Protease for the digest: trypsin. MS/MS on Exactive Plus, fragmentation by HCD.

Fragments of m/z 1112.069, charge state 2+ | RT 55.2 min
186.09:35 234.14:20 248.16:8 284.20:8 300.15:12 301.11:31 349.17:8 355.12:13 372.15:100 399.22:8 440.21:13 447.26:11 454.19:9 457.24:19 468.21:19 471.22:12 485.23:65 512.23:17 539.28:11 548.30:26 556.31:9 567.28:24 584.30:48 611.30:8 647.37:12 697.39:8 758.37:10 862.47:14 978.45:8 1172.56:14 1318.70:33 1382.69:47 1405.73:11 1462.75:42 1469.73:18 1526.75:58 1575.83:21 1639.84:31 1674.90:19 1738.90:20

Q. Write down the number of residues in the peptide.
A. It contains 21 residues.

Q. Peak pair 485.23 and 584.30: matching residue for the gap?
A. Gap: 99.07 | Match: valine (V) | Residue mass: 99.07

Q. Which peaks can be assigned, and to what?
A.
y2 +TK 248.16
y4 +AQ 447.26
y5 +T 548.30
y6 +V 647.37
y8 +SQ 862.47
y10 +YM(ox) 1172.56
y12 +PI 1382.69
y13 +S 1469.73
y14 +G 1526.75
y15 +I 1639.84
y16 +V 1738.90
b2 +NA 186.09
b3 +D 301.11
b4 +A 372.15
b5 +I 485.23
b6 +V 584.30
b7 +I 697.39
y12-CH4SO 1318.70
y13-CH4SO 1405.73
y14-CH4SO 1462.75
y15-CH4SO 1575.83
y16-CH4SO 1674.90
b4-NH3 355.12
b5-NH3 468.21
b6-NH3 567.28
a5 457.24
a6 556.31
AIV internal 284.20
DAI internal 300.15
DAIV internal 399.22

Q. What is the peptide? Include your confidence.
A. NADAIVIGSPIYM(ox)SQVTAQTK - almost certain, 99%

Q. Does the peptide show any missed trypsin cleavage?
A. It has none.